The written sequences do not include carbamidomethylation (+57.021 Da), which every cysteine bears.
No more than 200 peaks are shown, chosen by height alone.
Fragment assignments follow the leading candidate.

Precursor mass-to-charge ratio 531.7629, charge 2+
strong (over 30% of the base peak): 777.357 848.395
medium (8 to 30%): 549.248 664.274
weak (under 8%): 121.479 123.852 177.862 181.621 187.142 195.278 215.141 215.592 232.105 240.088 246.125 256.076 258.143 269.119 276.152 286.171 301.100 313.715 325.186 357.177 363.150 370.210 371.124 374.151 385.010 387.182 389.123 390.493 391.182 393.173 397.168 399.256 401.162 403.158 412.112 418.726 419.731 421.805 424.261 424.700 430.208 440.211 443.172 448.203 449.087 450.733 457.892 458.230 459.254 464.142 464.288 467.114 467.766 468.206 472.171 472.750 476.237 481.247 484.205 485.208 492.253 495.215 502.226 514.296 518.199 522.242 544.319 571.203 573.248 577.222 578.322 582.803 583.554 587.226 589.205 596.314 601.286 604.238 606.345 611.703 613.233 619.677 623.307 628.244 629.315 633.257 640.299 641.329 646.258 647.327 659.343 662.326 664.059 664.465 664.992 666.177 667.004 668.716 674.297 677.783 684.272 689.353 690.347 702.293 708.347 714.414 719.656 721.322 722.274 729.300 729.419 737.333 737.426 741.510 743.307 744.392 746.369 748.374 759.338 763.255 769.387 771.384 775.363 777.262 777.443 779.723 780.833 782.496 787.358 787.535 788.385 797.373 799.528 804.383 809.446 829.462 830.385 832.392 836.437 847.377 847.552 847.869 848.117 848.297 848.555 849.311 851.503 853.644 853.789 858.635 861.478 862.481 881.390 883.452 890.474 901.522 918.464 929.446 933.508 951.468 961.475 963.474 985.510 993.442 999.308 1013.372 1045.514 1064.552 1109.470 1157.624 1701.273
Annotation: y2 +EK 276.152 | y3 +D 391.182 | y4 +G 448.203 | y5 +T 549.248 | y6 +D 664.274 | y7 +I 777.357 | y8 +A 848.395 | y8(2+) 424.700 | y9 +I 961.475 | y9(2+) 481.247 | b2 +TI 215.141 | b3 +A 286.171 | b4 +I 399.256 | y2-H2O 258.143 | y3-NH3 374.151 | y6-H2O 646.258 | y7-H2O 759.338 | y8-H2O 830.385 | a2 187.142 | IDTG internal 387.182
Putative peptide: TIAIDTGDEK - 0.99
Modifications: none
Elemental formula: C44H75N11O19
Error: -12.1 ppm
Protein match: alcohol dehydrogenase (PDIGIT_LOCUS2029, A0A9W4U311)
Residues: 200-209
Observed mass: 1061.511 Da

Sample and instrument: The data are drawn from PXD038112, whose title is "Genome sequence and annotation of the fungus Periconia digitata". The specimen is from Periconia digitata. Sample details: strain: Y3 (CNCM I-4278); material: mycelium. Protein digestion was performed with trypsin. The experiment used timsTOF Pro as its mass spectrometer.